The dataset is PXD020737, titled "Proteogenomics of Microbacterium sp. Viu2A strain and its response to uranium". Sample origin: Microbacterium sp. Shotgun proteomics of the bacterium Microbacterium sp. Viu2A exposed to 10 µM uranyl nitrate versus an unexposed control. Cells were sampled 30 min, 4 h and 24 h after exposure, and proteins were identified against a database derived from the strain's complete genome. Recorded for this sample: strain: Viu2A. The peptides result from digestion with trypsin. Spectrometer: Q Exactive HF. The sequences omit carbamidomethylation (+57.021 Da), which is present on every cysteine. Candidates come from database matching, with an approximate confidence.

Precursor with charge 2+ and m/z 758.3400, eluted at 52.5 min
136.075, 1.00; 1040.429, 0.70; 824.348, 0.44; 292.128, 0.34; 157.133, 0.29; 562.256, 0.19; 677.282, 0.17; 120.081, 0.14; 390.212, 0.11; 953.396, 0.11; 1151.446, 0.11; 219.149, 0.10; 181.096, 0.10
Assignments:
390.21	y3+ +QSR
562.26	y5+ +GD
677.28	y6+ +N[Deamidated]
824.35	y7+ +F
953.40	y8+ +E
1040.43	y9+ +S
1151.45	y10-NH3+
157.13	a2+
292.13	int. YQ
120.08	imm F
136.08	imm Y
ID: ALYQSEFN[Deamidated]GDQSR - secure
Modifications: deamidation on N8
Calculated mass: 1514.6638 Da
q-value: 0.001